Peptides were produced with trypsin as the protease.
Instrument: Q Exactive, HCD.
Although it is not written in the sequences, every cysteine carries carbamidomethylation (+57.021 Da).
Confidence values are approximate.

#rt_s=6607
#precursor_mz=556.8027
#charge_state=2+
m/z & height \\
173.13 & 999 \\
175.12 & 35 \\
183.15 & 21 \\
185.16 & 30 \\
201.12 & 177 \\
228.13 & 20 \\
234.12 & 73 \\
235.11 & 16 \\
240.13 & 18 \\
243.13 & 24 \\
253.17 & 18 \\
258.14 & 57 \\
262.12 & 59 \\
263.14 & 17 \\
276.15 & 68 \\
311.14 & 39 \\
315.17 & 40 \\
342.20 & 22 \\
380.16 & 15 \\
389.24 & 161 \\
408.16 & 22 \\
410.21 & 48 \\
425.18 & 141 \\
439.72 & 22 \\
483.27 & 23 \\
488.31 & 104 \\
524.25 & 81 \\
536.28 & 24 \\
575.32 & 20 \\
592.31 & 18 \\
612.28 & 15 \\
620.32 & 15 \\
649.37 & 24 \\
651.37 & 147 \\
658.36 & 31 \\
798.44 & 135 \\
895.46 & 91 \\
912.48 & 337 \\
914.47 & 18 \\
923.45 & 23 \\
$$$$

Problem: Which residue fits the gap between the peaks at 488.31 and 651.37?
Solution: The gap equals 163.06 and corresponds to tyrosine (Y), which has a residue mass of 163.06.

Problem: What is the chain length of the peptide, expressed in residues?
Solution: Number of residues: 9.

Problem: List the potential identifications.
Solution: SLNFYVLEK
P(correct): 99%

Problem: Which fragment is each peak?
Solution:
* 173.13 = a2
* 201.12 = b2
* 228.13 = int. LN
* 234.12 = int. NF-CO
* 243.13 = int. LE
* 258.14 = y2-H2O
* 262.12 = int. NF
* 263.14 = int. YV
* 276.15 = y2
* 311.14 = int. FY
* 315.17 = b3
* 342.20 = int. VLE
* 389.24 = y3
* 410.21 = int. FYV
* 425.18 = int. NFY
* 488.31 = y4
* 524.25 = int. NFYV
* 651.37 = y5
* 798.44 = y6
* 895.46 = y7-NH3
* 912.48 = y7